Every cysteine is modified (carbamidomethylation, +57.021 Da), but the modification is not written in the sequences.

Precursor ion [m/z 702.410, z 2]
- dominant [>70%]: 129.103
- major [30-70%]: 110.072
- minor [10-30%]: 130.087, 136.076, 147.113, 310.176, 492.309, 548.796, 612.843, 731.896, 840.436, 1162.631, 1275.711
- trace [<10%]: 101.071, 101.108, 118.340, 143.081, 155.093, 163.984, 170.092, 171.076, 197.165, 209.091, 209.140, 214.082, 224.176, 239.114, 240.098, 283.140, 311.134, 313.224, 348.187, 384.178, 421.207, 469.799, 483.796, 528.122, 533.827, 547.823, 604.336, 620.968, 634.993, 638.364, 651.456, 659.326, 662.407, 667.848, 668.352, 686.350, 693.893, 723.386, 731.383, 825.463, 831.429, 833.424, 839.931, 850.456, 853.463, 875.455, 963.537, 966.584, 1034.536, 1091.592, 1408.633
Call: KLAQIRQQQYK (near certain)
Modifications: none; Formula: C62H106N20O17; Monoisotopic mass: 1402.8045 Da; Share of listed intensity explained: 50%; Stretches of unproven order: R6-Q8
Matched peaks: Q immonium at 101.071, a1 at 101.108, y1-H2O at 129.103, y1-NH3 at 130.087, Y immonium at 136.076, y1 at 147.113, b2-H2O at 224.176, y2 at 310.176, b3 at 313.224, y3-NH3 at 421.207, b8 2+ at 483.796, b9 2+ at 547.823, y10 2+ at 638.364, precursor-NH3 2+ at 693.893, y6-NH3 at 833.424, y6 at 850.456, y7 at 963.537, b8 at 966.584, y8 at 1091.592, y9 at 1162.631, y10 at 1275.711

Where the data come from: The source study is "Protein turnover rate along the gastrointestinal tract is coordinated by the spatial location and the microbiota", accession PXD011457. The sample material stems from Mus musculus. The digestion used trypsin. For these spectra the fragmentation method was HCD.